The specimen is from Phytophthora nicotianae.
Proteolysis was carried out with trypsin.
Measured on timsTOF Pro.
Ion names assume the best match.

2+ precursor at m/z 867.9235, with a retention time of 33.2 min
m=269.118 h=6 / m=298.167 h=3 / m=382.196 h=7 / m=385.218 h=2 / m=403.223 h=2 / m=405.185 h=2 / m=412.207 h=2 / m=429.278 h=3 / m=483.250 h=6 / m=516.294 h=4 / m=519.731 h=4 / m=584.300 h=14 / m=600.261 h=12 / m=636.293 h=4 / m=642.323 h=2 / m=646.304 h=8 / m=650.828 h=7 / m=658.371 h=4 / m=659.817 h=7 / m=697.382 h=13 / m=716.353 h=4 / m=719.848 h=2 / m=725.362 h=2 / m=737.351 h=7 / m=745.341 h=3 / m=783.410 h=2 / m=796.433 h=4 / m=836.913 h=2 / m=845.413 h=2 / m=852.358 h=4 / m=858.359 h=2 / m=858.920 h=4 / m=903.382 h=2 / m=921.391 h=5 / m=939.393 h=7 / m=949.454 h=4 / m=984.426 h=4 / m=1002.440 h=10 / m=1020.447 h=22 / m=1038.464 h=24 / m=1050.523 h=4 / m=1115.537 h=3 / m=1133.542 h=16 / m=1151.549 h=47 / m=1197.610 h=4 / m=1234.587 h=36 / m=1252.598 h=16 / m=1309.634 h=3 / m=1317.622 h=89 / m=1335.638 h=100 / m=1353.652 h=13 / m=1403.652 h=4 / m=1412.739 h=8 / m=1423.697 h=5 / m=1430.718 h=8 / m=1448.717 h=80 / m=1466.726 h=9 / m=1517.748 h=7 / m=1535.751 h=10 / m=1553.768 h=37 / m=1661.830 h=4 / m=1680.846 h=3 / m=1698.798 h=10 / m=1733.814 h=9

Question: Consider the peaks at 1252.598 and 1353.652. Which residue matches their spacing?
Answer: Delta = 101.054; match: threonine (T) (residue mass 101.048).

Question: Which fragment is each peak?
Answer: 269.118 y2 | 382.196 y3 | 483.250 y4 | 584.300 y5 | 697.382 y6 | 796.433 y7 | 636.293 b7 | 852.358 b9 | 939.393 b10 | 1038.464 b11 | 1151.549 b12 | 1252.598 b13 | 1353.652 b14 | 1466.726 b15 | 1553.768 b16 | 921.391 b10-H2O | 1020.447 b11-H2O | 1133.542 b12-H2O | 1234.587 b13-H2O | 1335.638 b14-H2O | 1448.717 b15-H2O | 1535.751 b16-H2O | 858.920 precursor-H2O++ | 403.223 TTLS internal

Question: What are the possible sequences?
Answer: TTGSTSTTDSVITTLSY
Chance of being right: 99%

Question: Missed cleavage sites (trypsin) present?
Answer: Count: 0.

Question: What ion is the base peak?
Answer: You are looking at b14-H2O at m/z 1335.638, which corresponds to the first 14 residues (TTGSTSTTDSVITT), charge 1+ after loss of water.

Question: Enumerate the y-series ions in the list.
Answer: y2, y3, y4, y5, y6 and y7.